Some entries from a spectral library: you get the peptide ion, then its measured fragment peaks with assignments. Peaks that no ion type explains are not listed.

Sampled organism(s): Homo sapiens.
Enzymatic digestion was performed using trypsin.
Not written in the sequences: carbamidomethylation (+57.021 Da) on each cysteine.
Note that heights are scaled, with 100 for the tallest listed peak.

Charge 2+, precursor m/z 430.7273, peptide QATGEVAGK
129.102	100	y1-H2O
130.086	25	y1-NH3
147.113	45	y1
374.240	41	y4
485.271	37	y5-H2O
503.282	61	y5
560.302	13	y6
661.351	11	y7
Assignment confidence: 99%

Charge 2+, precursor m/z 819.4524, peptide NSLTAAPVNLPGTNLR
175.120	5	y1
202.082	7	b2
215.140	4	int. LT
297.156	4	b3-H2O
315.167	5	b3
398.204	4	b4-H2O
416.215	3	b4
469.241	4	b5-H2O
657.369	22	y6
884.494	4	y8
1080.616	100	y10
1151.648	10	y11
1222.693	17	y12
1323.740	12	y13
Assignment confidence: 99%

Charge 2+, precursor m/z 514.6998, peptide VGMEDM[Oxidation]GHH
156.078	21	y1
157.098	19	b2
161.076	14	int. GM-CO
189.072	11	int. GM
233.098	5	int. ME-CO
261.092	6	int. ME
318.115	4	int. GME
350.159	9	y3
362.132	9	y6-H2O++
497.196	12	y4
548.226	11	y5-CH4SO
612.224	37	y5
677.268	23	y6-CH4SO
723.259	14	y6-H2O
741.265	58	y6
808.310	13	y7-CH4SO
865.330	42	y8-CH4SO
872.302	14	y7
911.327	7	y8-H2O
929.331	100	y8
Assignment confidence: 99%